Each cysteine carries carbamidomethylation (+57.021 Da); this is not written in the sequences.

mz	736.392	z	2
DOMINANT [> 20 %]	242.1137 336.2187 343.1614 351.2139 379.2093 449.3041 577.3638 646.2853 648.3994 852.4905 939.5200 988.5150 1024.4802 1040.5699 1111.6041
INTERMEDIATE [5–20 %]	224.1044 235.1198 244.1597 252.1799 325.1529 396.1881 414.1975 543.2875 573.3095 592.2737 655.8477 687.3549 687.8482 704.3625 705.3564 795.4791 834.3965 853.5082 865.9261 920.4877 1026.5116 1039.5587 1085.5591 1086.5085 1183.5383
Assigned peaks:
336.2187: y3
449.3041: y4
577.3638: y6
648.3994: y7
795.4791: y8
852.4905: y9
939.5200: y10
1040.5699: y11
1111.6041: y12
242.1137: b3-H2O
343.1614: b4-H2O
414.1975: b5-H2O
Proposed peptide: ATSTATSGFAGAIGQK[+4.0251] (confidence 99%)
Modified residues: a SILAC label on K16; Theoretical neutral mass: 1470.7616 Da; Matched intensity: 50%; Bonds covered: 9 of 15; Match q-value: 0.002; Protein's organism: Homo sapiens; Precursor neutral mass: 1470.769 Da; Order not shown by the fragments: A1-T4, G11-A12, G14-K16

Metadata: Sample origin: Homo sapiens. Sample details: strain: Jurkat (CD22BBz CAR clone) co-incubated with NALM6; material: cells; time: 15 min co-incubation; extract: phosphopeptides (TiO2 and Fe-NTA enrichment); fraction: high pH fraction 11. Proteolysis was carried out with trypsin. Fragment spectra were generated by HCD and measured on Q Exactive HF-X.